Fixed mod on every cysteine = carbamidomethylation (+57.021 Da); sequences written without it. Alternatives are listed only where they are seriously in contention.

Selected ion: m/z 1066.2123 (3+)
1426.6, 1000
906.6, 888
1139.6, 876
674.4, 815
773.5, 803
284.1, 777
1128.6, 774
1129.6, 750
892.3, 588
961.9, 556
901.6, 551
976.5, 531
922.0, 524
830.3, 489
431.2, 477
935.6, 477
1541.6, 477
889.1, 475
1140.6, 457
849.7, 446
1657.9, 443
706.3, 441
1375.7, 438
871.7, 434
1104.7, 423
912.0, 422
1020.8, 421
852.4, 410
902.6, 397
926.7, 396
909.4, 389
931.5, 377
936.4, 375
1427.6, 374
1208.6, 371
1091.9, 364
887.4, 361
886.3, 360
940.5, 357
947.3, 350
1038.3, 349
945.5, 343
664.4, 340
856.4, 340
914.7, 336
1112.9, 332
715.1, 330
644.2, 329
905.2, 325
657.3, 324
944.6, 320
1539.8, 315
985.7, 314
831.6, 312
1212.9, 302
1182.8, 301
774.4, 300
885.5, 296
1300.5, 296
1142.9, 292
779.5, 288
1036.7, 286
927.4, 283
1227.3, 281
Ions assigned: b6 at 664.4, y6 at 674.4, y7 at 773.5, y7 isotope at 774.4, y16++ at 886.3, y8 at 901.6, y8 isotope at 902.6, b17++ at 912.0, b18++ at 985.7, b20++ at 1091.9, y10 at 1128.6, b22++ at 1212.9, b13 at 1426.6, b13 isotope at 1427.6, b14 at 1539.8, y15 at 1657.9
What it could be:
1. SSIYGRPGACYVDIPADFVNLQVNVNSIK (90%)
Mods: only the fixed ones | Elemental formula: C142H222N38O44S | Theoretical neutral mass: 3195.6023 Da | Precursor error: +4.0 ppm | Explained intensity: 28%

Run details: The sample was obtained from Homo sapiens. Protein cleavage by trypsin. Peptides were fragmented with HCD and the spectra were recorded on Orbitrap Eclipse. Expect fragment mass errors of up to 0.5 m/z.